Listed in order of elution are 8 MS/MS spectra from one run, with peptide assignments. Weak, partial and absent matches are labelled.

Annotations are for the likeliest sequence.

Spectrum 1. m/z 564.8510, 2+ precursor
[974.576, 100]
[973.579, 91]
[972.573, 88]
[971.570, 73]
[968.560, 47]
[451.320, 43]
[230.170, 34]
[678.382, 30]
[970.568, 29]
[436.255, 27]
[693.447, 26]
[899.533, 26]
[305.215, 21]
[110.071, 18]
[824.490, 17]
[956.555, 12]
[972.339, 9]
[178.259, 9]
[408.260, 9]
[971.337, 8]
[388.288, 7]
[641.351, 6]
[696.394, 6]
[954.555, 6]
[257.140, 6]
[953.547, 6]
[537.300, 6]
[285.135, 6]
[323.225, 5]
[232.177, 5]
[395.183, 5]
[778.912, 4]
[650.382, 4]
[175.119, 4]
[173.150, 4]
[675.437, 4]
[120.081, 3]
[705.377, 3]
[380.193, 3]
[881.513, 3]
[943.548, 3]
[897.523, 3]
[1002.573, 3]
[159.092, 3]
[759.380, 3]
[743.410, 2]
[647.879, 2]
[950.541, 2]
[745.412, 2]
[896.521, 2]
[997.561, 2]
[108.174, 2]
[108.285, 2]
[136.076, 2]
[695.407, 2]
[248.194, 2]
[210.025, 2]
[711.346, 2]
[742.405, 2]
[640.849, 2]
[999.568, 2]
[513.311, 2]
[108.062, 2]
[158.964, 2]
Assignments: nothing assigned
Candidate sequences: no reliable match

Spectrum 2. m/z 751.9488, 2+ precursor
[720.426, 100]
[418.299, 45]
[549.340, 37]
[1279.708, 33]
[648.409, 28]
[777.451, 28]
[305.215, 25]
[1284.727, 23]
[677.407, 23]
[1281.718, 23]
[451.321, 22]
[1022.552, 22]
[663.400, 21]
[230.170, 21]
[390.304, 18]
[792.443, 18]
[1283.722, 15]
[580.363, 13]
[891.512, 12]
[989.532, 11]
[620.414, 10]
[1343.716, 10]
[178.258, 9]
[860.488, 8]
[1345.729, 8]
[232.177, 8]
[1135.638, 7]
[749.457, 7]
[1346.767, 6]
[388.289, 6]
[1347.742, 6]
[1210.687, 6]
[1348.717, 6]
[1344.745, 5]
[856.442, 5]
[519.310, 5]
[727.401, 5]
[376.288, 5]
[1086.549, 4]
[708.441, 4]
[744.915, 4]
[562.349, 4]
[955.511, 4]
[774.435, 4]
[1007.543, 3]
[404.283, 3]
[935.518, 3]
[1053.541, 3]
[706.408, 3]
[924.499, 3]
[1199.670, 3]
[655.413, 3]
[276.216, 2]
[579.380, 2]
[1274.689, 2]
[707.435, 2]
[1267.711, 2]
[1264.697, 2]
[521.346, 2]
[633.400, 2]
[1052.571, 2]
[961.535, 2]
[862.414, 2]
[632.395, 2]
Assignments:
720.43	b5
777.45	b6
305.22	whole tag
451.32	y1
663.40	b4
376.29	a1
708.44	y3-H2O
562.35	y2-NH3
404.28	b1
579.38	y2
1052.57	b8
Candidate sequences:
1. [TMTpro]-VATSGGFQK[TMTpro] (confidence 0.70)
Probably mixed in: [TMTpro]-LMVEM[Oxidation]EK[TMTpro] [z=2] - b2 549.34, y2 580.36, b3 648.41, y3 727.40, y4 856.44, y5 955.51, y6 1086.55

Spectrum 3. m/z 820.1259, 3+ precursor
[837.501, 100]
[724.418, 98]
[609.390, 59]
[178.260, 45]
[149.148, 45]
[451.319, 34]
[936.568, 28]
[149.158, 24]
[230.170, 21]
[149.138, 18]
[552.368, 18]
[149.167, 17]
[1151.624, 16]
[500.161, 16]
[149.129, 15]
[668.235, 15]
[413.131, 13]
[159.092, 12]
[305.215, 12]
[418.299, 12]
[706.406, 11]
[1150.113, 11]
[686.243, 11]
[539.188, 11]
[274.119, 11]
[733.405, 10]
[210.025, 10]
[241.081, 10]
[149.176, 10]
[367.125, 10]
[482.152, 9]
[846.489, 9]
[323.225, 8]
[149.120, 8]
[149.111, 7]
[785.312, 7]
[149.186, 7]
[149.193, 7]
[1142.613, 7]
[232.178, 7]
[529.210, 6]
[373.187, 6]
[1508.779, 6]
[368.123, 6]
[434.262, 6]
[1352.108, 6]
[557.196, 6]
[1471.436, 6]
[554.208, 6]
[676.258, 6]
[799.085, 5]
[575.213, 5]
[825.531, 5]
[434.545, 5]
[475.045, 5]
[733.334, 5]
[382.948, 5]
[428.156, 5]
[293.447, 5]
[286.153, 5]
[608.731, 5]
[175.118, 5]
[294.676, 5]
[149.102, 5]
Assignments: nothing assigned
Candidate sequences: no confident match

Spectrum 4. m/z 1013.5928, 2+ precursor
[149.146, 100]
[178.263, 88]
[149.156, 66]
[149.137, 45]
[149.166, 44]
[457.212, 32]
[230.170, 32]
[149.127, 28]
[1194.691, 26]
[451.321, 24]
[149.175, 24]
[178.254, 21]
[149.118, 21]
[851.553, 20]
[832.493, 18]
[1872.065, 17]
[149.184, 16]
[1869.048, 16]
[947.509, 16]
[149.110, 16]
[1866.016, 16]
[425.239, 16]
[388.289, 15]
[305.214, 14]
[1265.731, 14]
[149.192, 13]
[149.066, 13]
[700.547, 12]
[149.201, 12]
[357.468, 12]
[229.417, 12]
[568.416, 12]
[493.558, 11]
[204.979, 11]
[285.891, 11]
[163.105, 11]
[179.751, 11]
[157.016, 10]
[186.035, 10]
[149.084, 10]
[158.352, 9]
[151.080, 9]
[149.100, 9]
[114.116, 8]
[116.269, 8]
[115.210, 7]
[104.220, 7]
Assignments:
1194.69	b5
451.32	y1
851.55	b2
832.49	y4
947.51	y5
305.21	whole tag
1265.73	b6
Candidate sequences:
1. [TMTpro]-NK[TMTpro]VEDAFYK[TMTpro] (confidence 0.80)

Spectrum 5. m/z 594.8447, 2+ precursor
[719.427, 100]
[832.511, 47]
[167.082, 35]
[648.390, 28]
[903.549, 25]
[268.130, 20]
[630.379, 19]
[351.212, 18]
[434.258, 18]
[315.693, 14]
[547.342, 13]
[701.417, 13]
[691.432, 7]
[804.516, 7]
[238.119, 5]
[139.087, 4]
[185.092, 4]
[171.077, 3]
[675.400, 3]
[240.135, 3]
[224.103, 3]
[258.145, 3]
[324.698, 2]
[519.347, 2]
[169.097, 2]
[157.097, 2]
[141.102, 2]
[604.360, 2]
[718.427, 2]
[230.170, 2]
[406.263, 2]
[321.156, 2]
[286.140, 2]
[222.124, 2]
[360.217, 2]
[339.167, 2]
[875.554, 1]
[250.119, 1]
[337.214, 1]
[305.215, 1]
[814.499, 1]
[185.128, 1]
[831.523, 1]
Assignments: nothing assigned
Candidate sequences: not identified

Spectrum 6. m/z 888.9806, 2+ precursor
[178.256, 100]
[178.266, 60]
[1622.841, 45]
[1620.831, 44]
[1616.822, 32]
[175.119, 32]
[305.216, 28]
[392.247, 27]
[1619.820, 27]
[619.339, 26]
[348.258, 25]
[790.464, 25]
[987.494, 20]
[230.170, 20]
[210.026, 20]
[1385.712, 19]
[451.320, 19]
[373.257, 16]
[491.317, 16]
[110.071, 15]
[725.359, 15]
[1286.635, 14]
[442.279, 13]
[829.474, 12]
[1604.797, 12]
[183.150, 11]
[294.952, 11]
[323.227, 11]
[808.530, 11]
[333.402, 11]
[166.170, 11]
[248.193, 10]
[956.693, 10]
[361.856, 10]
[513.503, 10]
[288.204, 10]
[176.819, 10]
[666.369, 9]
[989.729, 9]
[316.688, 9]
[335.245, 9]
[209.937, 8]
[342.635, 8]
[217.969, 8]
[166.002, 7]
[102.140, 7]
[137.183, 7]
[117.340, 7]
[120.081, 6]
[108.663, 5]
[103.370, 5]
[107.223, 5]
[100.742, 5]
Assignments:
175.12	y1
305.22	whole tag
392.25	b1
790.46	b5
987.49	y8
1385.71	y12
491.32	b2
725.36	y6
1286.64	y11
120.08	F immonium
Candidate sequences:
1. [TMTpro]-SVGLEVYTQSFSR (confidence 0.65)

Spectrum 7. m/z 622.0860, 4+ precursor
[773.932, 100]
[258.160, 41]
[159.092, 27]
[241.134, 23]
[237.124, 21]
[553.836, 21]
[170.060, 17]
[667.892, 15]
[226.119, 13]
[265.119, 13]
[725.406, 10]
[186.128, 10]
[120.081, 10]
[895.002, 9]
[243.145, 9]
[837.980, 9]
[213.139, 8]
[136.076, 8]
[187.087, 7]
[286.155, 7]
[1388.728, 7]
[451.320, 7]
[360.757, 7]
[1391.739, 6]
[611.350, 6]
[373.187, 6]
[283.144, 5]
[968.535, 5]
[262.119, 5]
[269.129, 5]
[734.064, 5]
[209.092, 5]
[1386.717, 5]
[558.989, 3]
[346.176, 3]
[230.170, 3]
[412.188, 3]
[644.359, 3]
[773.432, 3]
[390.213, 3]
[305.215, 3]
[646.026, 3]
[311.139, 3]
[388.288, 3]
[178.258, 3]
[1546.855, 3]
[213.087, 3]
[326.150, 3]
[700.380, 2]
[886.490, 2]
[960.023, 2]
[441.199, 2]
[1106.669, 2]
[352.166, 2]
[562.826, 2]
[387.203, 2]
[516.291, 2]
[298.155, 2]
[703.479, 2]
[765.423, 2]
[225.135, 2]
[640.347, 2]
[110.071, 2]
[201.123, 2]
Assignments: nothing assigned
Candidate sequences: unknown

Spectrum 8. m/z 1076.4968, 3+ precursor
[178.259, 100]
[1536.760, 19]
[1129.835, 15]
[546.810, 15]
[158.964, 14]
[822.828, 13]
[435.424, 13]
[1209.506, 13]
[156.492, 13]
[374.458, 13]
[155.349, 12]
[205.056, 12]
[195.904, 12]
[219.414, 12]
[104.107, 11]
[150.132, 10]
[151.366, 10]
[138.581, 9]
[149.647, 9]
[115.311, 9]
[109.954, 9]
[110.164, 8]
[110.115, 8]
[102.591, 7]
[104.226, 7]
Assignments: nothing assigned
Candidate sequences: none found

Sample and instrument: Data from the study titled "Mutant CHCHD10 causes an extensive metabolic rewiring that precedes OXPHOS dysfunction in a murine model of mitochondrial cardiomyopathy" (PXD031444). The biological material was derived from Mus musculus. Sample details: material: heart. Digestion protease: trypsin. Tandem mass spectra were obtained on Orbitrap Fusion Lumos by means of HCD fragmentation.